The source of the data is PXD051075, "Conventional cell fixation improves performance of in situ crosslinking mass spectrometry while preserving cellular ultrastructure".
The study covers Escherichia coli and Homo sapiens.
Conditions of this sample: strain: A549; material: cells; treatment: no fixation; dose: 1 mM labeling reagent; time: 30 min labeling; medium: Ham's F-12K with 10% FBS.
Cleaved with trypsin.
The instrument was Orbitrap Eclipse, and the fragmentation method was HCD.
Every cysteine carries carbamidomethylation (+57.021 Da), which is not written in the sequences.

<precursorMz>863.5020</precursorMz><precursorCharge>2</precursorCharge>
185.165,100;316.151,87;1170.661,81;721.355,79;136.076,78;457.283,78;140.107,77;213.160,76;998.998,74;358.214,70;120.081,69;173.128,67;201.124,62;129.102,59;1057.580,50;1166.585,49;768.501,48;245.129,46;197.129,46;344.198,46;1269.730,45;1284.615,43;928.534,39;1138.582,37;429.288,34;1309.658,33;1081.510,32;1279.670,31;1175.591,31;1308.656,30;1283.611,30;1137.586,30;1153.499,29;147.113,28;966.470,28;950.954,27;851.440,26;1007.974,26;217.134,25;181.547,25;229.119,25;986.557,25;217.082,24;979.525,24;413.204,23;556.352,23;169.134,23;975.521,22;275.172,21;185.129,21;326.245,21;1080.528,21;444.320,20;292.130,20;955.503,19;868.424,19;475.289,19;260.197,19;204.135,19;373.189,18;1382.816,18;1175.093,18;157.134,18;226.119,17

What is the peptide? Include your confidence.
VPFLVLECPNLK[Propionyl]LK
Chance of being right: 90%
Competing matches: none

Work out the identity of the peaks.
m/z 147.11: y(1)
m/z 260.20: y(2)
m/z 444.32: y(3)
m/z 768.50: y(6)
m/z 928.53: y(7)
m/z 1057.58: y(8)
m/z 1170.66: y(9)
m/z 1269.73: y(10)
m/z 1382.82: y(11)
m/z 197.13: b(2)
m/z 344.20: b(3)
m/z 457.28: b(4)
m/z 556.35: b(5)
m/z 129.10: y(1)-H2O
m/z 169.13: a(2)
m/z 429.29: a(4)
m/z 326.25: int. LVL
m/z 358.21: int. PFL
m/z 120.08: F immonium

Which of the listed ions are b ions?
b2, b3, b4 and b5.